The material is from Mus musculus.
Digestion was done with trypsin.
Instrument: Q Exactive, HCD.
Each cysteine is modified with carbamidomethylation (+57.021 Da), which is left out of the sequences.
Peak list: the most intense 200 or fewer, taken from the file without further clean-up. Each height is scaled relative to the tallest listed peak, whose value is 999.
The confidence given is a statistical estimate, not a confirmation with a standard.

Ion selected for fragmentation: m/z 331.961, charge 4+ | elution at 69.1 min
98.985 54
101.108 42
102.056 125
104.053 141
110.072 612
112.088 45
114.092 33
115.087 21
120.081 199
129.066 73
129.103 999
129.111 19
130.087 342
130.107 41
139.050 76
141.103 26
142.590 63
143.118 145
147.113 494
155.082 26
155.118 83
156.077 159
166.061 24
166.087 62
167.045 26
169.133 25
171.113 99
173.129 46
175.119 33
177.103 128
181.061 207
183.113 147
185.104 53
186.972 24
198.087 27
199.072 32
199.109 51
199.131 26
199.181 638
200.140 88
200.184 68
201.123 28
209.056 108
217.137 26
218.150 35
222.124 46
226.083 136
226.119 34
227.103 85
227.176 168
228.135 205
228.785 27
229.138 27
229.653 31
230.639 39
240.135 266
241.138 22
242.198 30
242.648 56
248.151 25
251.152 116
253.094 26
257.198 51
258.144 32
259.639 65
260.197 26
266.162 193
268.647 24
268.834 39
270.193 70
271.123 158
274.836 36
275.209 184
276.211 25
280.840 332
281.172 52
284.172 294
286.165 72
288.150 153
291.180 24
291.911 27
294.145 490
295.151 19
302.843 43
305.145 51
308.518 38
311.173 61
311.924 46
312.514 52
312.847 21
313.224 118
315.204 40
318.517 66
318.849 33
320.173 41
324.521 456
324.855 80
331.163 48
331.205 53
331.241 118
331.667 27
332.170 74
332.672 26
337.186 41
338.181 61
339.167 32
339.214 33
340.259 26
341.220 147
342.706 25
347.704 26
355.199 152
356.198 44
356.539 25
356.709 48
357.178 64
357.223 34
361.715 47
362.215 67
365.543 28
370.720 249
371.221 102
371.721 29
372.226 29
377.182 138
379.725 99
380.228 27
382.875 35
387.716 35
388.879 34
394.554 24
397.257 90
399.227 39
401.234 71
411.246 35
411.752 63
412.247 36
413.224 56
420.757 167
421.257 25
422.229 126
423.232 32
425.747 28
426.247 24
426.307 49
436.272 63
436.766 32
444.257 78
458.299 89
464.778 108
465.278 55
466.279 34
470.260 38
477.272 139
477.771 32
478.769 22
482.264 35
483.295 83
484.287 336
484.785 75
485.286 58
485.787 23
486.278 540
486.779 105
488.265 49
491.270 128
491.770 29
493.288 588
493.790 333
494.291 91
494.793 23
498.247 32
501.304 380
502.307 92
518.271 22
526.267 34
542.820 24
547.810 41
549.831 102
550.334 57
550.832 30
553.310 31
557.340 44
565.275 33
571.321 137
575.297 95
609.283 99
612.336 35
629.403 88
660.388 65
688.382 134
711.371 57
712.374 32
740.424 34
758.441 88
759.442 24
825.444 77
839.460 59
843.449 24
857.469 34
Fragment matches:
- 101.108: imm. K
- 102.056: imm. E
- 129.103: y1-H2O
- 130.087: y1-NH3
- 130.107: y1-H2O iso1
- 147.113: y1
- 199.181: a2
- 200.184: a2 iso1
- 227.176: b2
- 228.135: internal LGG
- 229.138: internal LGG iso1
- 257.198: y2-H2O
- 275.209: y2
- 276.211: y2 iso1
- 291.180: y7+++
- 315.204: y5++
- 337.186: internal EKP-H2O
- 340.259: b3
- 341.220: internal ILGG
- 355.199: internal EKP
- 356.198: internal EKP iso1
- 357.178: internal GGLE
- 370.720: y6-H2O++
- 371.221: y6-H2O++ iso1
- 371.721: y6-H2O++ iso2
- 372.226: y6-H2O++ iso3
- 379.725: y6++
- 380.228: y6++ iso1
- 464.778: y8++
- 465.278: y8++ iso1
- 483.295: y4-H2O
- 484.287: y9-H2O++
- 484.785: y9-H2O++ iso1
- 485.286: y9-H2O++ iso2
- 485.787: y9-H2O++ iso3
- 493.288: y9++
- 493.790: y9++ iso1
- 494.291: y9++ iso2
- 494.793: y9++ iso3
- 501.304: y4
- 502.307: y4 iso1
- 549.831: y10++
- 550.334: y10++ iso1
- 550.832: y10++ iso2
- 629.403: y5
- 758.441: y6
- 759.442: y6 iso1
Ranked matches:
1. LILGGLEKPEKK	very strong, 99%
PTMs: none | Chemical formula: C61H109N15O17 | Explained intensity: 38% | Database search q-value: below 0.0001 | Source protein: Microsomal triglyceride transfer protein large subunit (Mttp, O08601) | Location: 456-467 | Organism: Mus musculus